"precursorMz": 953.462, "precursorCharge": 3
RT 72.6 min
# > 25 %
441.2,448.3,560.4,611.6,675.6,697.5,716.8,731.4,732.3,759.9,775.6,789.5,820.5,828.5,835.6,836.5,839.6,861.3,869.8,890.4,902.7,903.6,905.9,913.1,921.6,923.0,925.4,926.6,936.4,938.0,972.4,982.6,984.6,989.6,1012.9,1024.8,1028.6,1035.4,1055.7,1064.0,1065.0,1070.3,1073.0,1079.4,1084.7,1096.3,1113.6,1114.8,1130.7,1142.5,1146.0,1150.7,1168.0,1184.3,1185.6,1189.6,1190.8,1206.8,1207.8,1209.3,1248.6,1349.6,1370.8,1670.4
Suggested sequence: NGQLSTINGVAEQDELSLQEGDLN(+0.98)GQK (75%); or NGQLSTINGVAEQDELSLQEGDLNGQ(+0.98)K (5%); or something else (20%)
Neutral mass: 2857.364 Da
Annotated peaks (first sequence):
- b16++, 835.6
- y7, 732.3
- y8, 861.3
- y9, 989.6
- b10, 984.6
- b23++, 1206.8
- y17++, 938.0
- b11, 1055.7
- y6, 675.6
- b8, 828.5
- y11, 1189.6
- b20++, 1064.0
- y20++, 1073.0
- y16++, 902.7
- y13++, 716.8
- y5, 560.4

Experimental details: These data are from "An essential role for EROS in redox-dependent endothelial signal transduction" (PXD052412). Derived from Homo sapiens. Digestion protease: trypsin. Fragmentation: CID; instrument: LTQ Orbitrap Elite. Expect fragment mass errors of up to 0.5 m/z.